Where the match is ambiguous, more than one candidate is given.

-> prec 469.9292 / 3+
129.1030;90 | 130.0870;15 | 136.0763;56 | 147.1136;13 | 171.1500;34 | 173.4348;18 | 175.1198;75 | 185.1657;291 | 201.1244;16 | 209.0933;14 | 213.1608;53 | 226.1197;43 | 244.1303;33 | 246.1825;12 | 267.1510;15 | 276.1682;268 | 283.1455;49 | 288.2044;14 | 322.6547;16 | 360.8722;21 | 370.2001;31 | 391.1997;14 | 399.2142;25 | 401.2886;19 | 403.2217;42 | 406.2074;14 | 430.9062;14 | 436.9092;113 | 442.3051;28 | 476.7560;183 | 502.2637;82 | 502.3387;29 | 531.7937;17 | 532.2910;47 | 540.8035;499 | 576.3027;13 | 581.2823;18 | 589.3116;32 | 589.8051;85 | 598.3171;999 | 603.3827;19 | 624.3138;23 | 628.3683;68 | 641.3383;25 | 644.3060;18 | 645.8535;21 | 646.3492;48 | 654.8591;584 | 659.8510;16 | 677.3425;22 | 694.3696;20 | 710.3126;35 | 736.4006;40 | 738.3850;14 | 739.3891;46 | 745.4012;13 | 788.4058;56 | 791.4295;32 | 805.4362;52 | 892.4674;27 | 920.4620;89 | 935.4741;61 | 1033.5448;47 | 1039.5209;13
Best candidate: VLDKFFRPETR - 0.99
Modified residues: none; Monoisotopic mass: 1406.7670 Da; Precursor mass error: -0.9 ppm; Cleavages seen: 8 of 10; Protein match: 3 beta-hydroxysteroid dehydrogenase/Delta 5-->4-isomerase type 6 (Hsd3b6, O35469); Location: 34-44; Residues whose order the peaks leave open: F6-R7, P8-E9
Marked peaks:
175.1198 → y1
185.1657 → a2
213.1608 → b2
244.1303 → internal-DK
276.1682 → y2
360.8722 → y8^3
391.1997 → internal-DKF
399.2142 → y9^3
403.2217 → y6^2
436.9092 → y10^3
476.7560 → y7^2
502.2637 → y4
531.7937 → y8-H2O^2
532.2910 → y8-NH3^2
540.8035 → y8^2
589.3116 → y9-H2O^2
589.8051 → y9-NH3^2
598.3171 → y9^2
641.3383 → y5-NH3
645.8535 → y10-H2O^2
646.3492 → y10-NH3^2
654.8591 → y10^2
788.4058 → y6-NH3
805.4362 → y6
935.4741 → y7-NH3

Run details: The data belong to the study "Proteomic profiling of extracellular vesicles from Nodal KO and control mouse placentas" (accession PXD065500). The origin of the sample is Mus musculus. The sample: material: placental extracellular vesicles; time: embryonic day 10.5; extract: size exclusion chromatography EVs, gel band. The digesting enzyme was trypsin. The mass spectrometer was Orbitrap Fusion.